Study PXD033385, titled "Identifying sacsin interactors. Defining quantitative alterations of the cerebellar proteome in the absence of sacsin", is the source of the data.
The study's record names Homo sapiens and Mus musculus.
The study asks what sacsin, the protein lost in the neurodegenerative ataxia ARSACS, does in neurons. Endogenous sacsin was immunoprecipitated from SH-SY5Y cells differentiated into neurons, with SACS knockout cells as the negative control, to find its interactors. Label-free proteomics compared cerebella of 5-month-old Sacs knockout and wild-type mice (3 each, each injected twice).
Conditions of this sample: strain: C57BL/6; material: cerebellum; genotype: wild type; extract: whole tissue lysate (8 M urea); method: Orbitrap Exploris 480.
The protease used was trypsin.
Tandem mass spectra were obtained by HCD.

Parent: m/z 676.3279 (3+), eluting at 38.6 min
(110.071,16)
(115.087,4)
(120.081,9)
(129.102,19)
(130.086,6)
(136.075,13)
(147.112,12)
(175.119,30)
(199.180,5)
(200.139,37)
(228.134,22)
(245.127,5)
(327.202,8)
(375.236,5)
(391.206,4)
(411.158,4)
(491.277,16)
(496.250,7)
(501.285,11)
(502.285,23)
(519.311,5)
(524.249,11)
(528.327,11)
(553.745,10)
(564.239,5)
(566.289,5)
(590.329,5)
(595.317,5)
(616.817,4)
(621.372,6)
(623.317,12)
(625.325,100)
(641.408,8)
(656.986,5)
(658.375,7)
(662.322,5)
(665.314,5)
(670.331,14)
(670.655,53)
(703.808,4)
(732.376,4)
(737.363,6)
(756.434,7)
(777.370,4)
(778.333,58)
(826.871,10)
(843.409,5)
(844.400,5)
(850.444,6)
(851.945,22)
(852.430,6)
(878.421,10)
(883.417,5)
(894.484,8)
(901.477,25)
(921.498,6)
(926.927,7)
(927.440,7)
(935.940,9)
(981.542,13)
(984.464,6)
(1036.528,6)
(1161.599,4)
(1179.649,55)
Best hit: RDYEVDGRDYHFVISR [0.99]
Elemental formula: C89H131N27O28 | Mass error: -1.9 ppm | Precursor neutral mass: 2025.962 Da
Peak identities:
(110.071,16) "imm H"
(115.087,4) "?"
(120.081,9) "imm F"
(129.102,19) "?"
(130.086,6) "?"
(136.075,13) "imm Y"
(147.112,12) "?"
(175.119,30) "y1"
(199.180,5) "?"
(200.139,37) "?"
(228.134,22) "?"
(245.127,5) "y2-NH3"
(327.202,8) "?"
(375.236,5) "y3"
(391.206,4) "?"
(411.158,4) "?"
(491.277,16) "?"
(496.250,7) "?"
(501.285,11) "?"
(502.285,23) "?"
(519.311,5) "?"
(524.249,11) "?"
(528.327,11) "?"
(553.745,10) "b9^2"
(564.239,5) "b4"
(566.289,5) "?"
(590.329,5) "?"
(595.317,5) "?"
(616.817,4) "y10-NH3^2"
(621.372,6) "y5"
(623.317,12) "?"
(625.325,100) "y10^2"
(641.408,8) "?"
(656.986,5) "?"
(658.375,7) "?"
(662.322,5) "?"
(665.314,5) "?"
(670.331,14) "parent-H2O^3"
(670.655,53) "parent-NH3^3"
(703.808,4) "b11^2"
(732.376,4) "y12^2"
(737.363,6) "?"
(756.434,7) "?"
(777.370,4) "?"
(778.333,58) "b6"
(826.871,10) "b13^2"
(843.409,5) "?"
(844.400,5) "?"
(850.444,6) "?"
(851.945,22) "?"
(852.430,6) "?"
(878.421,10) "y14^2"
(883.417,5) "b14^2"
(894.484,8) "?"
(901.477,25) "?"
(921.498,6) "y7"
(926.927,7) "b15^2"
(927.440,7) "y15-NH3^2"
(935.940,9) "y15^2"
(981.542,13) "?"
(984.464,6) "?"
(1036.528,6) "y8"
(1161.599,4) "?"
(1179.649,55) "?"
Another precursor seems to contribute: NLVTGDHIPTPQDLPQRK, charge 3, m/z 677.03; its peaks: y1 147.112, b2 228.134, b3 327.202, y4 528.327, y5 641.408, b7 737.363, y6 756.434, b8 850.444, y8 981.542, y10 1179.649